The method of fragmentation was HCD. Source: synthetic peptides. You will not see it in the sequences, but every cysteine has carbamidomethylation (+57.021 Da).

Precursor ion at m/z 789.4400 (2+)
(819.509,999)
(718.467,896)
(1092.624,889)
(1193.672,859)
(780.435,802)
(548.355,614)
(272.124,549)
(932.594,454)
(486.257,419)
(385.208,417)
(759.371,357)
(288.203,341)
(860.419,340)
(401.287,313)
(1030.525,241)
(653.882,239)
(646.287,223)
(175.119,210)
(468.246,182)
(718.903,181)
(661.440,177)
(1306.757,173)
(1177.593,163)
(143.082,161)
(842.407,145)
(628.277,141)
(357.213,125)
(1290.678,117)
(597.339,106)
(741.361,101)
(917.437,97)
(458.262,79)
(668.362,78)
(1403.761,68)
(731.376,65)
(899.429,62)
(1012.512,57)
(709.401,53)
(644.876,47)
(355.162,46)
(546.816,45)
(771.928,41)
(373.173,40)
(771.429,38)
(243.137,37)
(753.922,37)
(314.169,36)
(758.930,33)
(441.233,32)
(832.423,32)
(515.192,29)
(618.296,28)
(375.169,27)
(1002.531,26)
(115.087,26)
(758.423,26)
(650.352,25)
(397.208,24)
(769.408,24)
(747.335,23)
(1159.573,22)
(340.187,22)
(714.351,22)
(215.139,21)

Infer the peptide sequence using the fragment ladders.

With m/z 789.4400 and charge 2+, the precursor has a neutral mass of 1576.865 Da.

From the C-terminus, the y series, with water plus one proton (19.018) as its origin:
y1 175.119: +156.101 = R
y2 288.203: +113.084 = L/I
y3 401.287: +113.084 = L/I
y4 548.355: +147.068 = F
y5 661.440: +113.085 = L/I
y6 718.467: +57.027 = G
y7 819.509: +101.042 = T
y8 932.594: +113.085 = L/I
y9 1092.624: +160.030 = C(+57.02)
y10 1193.672: +101.048 = T
y11 1306.757: +113.085 = L/I
Gap from the last y ion to MH+: 271.12 = maybe D + R; order not shown

For the b series, read from the N-terminus and start from a proton (1.007):
b2 143.082: +142.075 = a mass that would fit A + A
b3 272.124: +129.042 = E
b4 385.208: +113.084 = L/I
b5 486.257: +101.049 = T
b6 646.287: +160.030 = C(+57.02)
b7 759.371: +113.084 = L/I
b8 860.419: +101.048 = T
b9 917.437: +57.018 = G
b10 1030.525: +113.088 = L/I
b11 1177.593: +147.068 = F
b12 1290.678: +113.085 = L/I
b13 1403.761: +113.083 = L/I
What is left from the last b ion to MH+ less water: 156.10 = R

Partial sequence: [gap 142.075]ELTCLTGLFLLR. L stands for leucine or isoleucine, which have the same mass.

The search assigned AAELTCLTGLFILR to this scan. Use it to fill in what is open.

AA weighs 142.074, for the gap of 142.075.
Whole peptide: calculated 1576.865 Da, measured 1576.865.

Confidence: high
Identified fragments:
- 115.09: a2
- 143.08: b2
- 175.12: y1
- 215.14: internal-LT
- 272.12: b3
- 288.20: y2
- 314.17: internal-AEL
- 357.21: a4
- 375.17: internal-LTC
- 385.21: b4
- 401.29: y3
- 458.26: a5
- 468.25: b5-H2O
- 486.26: b5
- 546.82: y9²⁺
- 548.36: y4
- 597.34: y10²⁺
- 618.30: a6
- 628.28: b6-H2O
- 644.88: y11-H2O²⁺
- 646.29: b6
- 653.88: y11²⁺
- 661.44: y5
- 709.40: y12-H2O²⁺
- 718.47: y6
- 731.38: a7
- 741.36: b7-H2O
- 753.92: y13²⁺
- 759.37: b7
- 780.44: prec-H2O²⁺
- 819.51: y7
- 832.42: a8
- 842.41: b8-H2O
- 860.42: b8
- 899.43: b9-H2O
- 917.44: b9
- 932.59: y8
- 1002.53: a10
- 1012.51: b10-H2O
- 1030.53: b10
- 1092.62: y9
- 1159.57: b11-H2O
- 1177.59: b11
- 1193.67: y10
- 1290.68: b12
- 1306.76: y11
- 1403.76: b13